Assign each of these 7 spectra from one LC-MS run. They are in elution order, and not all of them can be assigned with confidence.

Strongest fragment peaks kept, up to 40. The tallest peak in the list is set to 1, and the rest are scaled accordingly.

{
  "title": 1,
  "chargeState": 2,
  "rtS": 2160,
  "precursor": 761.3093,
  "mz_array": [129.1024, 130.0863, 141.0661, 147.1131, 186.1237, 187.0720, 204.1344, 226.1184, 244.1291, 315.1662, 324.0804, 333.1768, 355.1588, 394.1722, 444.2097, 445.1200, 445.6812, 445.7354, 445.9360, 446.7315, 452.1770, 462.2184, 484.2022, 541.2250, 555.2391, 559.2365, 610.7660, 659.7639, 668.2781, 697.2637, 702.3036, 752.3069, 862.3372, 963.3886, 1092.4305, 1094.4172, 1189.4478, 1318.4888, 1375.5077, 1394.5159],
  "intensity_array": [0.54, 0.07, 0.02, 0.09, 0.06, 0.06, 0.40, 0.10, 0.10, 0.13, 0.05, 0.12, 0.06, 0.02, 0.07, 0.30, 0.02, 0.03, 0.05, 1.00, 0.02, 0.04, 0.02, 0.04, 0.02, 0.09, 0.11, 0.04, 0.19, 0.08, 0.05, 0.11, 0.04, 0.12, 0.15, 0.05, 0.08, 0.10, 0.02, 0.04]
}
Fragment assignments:
- y1 +K, 147.1131
- y2 +G, 204.1344
- y3 +E, 333.1768
- y4 +E(+21.98), 484.2022
- y5 +A, 555.2391
- y6 +F, 702.3036
- y7 +C(+57.02), 862.3372
- y8 +T, 963.3886
- y9 +E, 1092.4305
- y10++ +K, 610.7660
- y11++ +D, 668.2781
- b2 +AD, 187.0720
- b5 +DKE, 559.2365
- b10, 1189.4478
- b11 +E, 1318.4888
- b12 +G, 1375.5077
- y1-H2O, 129.1024
- y1-NH3, 130.0863
- y2-H2O, 186.1237
- y3-H2O, 315.1662
- y11-NH3++, 659.7639
- b5-H2O, 541.2250
- prec-H2O++, 752.3069
- internal-DK, 244.1291
Matches:
1. ADDKETC(+57.02)FAEEGK + a sodium ion in place of a proton (+21.982 Da) (site open) | 90%

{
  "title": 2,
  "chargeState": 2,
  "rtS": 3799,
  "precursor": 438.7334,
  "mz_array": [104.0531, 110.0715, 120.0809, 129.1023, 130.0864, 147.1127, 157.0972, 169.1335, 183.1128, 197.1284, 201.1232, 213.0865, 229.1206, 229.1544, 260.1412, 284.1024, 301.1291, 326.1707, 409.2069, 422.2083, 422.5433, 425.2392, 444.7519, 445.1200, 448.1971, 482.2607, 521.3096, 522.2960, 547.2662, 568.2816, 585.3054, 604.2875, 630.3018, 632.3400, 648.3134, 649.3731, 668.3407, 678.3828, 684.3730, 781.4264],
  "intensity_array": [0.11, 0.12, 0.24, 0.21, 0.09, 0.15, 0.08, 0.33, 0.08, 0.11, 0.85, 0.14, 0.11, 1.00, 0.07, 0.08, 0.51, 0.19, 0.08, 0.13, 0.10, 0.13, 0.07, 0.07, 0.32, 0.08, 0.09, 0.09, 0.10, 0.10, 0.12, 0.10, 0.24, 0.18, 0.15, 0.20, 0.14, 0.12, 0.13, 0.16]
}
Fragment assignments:
- y2 +PL, 229.1544
- b2 +YH, 301.1291
- b3 +F, 448.1971
- b4 +V, 547.2662
- b5 +T, 648.3134
- b5-H2O, 630.3018
- immonium H, 110.0715
- immonium F, 120.0809
Matches:
1. YHFVTPL | 95%
Modifications: none | Peptide ends: one end was not made by the enzyme

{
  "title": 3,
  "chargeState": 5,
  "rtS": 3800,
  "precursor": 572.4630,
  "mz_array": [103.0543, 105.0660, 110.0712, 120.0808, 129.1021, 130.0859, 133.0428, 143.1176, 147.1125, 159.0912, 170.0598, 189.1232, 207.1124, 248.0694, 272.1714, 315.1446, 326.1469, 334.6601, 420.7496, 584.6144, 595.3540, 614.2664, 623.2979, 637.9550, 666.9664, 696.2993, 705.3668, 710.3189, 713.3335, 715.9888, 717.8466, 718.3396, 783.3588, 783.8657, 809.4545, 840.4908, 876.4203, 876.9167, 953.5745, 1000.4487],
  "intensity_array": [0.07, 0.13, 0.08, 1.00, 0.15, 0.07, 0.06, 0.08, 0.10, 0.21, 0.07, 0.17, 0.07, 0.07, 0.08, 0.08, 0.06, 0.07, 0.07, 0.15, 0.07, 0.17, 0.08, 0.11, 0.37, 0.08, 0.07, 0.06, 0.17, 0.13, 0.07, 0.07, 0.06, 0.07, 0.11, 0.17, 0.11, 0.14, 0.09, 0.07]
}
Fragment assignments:
- y1 +K, 147.1125
- y11++, 717.8466
- y12++ +M, 783.3588
- y14++ +SV, 876.4203
- y14+++, 584.6144
- y15+++ +C(+57.02), 637.9550
- y16+++ +S, 666.9664
- y17+++ +F, 715.9888
- b2 +WQ, 315.1446
- b5 +QGN, 614.2664
- b6 +V, 713.3335
- y1-H2O, 129.1021
- y1-NH3, 130.0859
- internal-SC(+57.02), 248.0694
- immonium H, 110.0712
- immonium F, 120.0808
- immonium C(cam), 133.0428
- immonium W, 159.0912
- y12++ isotope, 783.8657
- y14++ isotope, 876.9167
Matches:
1. WQQGNVFSC(+57.02)SVMHEALH(+57.02)NHYTQK | 10%
2. WQQGNVFSC(+57.02)SVMHEALHNH(+57.02)YTQK | 10%
3. WQQGNVFSC(+57.02)SVMH(+57.02)EALHNHYTQK | 10%
The peaks do not settle the modification site.

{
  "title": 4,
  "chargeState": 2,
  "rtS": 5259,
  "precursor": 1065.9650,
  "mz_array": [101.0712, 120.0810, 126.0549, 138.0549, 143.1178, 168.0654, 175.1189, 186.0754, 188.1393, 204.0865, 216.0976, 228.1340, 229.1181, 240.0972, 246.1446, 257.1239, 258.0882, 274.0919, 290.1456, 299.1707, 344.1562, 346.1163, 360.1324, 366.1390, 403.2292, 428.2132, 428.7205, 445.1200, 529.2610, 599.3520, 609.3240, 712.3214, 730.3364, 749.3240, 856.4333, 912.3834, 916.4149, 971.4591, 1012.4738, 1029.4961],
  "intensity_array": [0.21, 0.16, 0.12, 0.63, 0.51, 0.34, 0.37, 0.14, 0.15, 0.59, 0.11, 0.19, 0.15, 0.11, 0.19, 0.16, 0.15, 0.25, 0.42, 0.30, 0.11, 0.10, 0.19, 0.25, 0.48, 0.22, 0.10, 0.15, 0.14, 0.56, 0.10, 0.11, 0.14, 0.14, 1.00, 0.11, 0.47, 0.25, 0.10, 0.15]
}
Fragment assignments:
- y2 +QV, 246.1446
- y7, 749.3240
- y8 +Y, 912.3834
- b3 +C(+57.02)AQ, 360.1324
- y2-H2O, 228.1340
- y2-NH3, 229.1181
- immonium Q, 101.0712
- immonium F, 120.0810
Matches:
1. C(+57.02)AQLNDFLQEYGTQGC(+57.02)QV | 60%

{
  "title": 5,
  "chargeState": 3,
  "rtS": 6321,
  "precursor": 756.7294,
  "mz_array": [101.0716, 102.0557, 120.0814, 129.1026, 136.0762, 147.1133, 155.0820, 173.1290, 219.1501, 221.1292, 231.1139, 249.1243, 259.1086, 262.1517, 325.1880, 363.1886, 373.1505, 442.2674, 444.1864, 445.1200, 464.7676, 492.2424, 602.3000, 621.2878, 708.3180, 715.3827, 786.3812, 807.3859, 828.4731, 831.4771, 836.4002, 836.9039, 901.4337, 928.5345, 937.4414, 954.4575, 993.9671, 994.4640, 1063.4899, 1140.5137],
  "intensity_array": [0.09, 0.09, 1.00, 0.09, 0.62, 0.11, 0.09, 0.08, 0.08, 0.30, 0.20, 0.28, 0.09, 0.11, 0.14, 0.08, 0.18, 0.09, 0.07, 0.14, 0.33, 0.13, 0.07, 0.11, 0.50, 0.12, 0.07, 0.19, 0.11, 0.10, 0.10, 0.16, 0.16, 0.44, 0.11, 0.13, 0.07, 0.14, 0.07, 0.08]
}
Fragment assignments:
- y1 +K, 147.1133
- y8, 831.4771
- y9 +P, 928.5345
- y9++, 464.7676
- b4, 442.2674
- b5 +C(+57.02), 602.3000
- b6 +L, 715.3827
- b7 +I, 828.4731
- y1-H2O, 129.1026
- b3-H2O, 325.1880
- a1, 101.0716
- internal-PG, 155.0820
- immonium F, 120.0814
- immonium Y, 136.0762
Matches:
1. (+57.02)-ATLVC(+57.02)LISDFYPGAVTVAWK | 30%

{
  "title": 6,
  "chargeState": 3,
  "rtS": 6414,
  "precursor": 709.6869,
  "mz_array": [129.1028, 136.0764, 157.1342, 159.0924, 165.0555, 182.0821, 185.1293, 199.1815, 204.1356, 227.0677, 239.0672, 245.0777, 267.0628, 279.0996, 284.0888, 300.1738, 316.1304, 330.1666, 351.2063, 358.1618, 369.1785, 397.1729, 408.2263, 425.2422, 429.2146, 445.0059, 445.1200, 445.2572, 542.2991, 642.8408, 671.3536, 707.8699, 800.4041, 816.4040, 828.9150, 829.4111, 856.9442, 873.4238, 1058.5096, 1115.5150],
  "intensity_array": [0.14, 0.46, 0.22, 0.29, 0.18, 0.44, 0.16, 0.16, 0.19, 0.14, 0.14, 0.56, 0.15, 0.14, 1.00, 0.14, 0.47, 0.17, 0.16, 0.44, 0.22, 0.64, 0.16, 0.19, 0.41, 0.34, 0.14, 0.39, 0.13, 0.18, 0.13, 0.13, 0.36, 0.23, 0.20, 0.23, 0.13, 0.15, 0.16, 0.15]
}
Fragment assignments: nothing assigned
Matches: no reliable match

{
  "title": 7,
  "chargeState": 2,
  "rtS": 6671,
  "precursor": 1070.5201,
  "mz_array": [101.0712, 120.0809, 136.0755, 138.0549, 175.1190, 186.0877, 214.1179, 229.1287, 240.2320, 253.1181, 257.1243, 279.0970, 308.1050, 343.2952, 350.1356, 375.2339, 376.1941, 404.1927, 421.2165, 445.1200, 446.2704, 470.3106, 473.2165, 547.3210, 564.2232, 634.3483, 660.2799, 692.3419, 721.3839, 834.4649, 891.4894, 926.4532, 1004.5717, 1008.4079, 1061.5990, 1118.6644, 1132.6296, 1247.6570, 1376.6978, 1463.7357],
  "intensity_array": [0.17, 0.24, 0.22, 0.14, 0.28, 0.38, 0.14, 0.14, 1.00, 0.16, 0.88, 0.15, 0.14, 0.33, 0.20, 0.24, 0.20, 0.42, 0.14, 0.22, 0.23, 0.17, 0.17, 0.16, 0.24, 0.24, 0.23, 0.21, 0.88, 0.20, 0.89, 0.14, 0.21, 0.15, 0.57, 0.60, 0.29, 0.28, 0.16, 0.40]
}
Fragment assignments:
- y1 +R, 175.1190
- y3 +SL, 375.2339
- y4 +A, 446.2704
- y5 +T, 547.3210
- y6 +S, 634.3483
- y7 +S, 721.3839
- y8 +I, 834.4649
- y9 +G, 891.4894
- y10 +L, 1004.5717
- y11 +G, 1061.5990
- y12 +A, 1132.6296
- y13 +D, 1247.6570
- y14 +E, 1376.6978
- y15 +S, 1463.7357
- b2 +(+57.02)-AG, 186.0877
- b3 +A, 257.1243
- b4 +F, 404.1927
- b5 +C(+57.02), 564.2232
- b9, 1008.4079
- a1, 101.0712
- a3, 229.1287
- internal-FC(+57.02), 308.1050
- immonium F, 120.0809
Matches:
1. (+57.02)-AGAFC(+57.02)LSEDAGLGISSTASLR | 75%

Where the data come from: Species sampled: Homo sapiens. Experimental condition: material: blood plasma; clinical group: intubated premature infant with lung injury. Digest: trypsin. Setup: Q Exactive, HCD.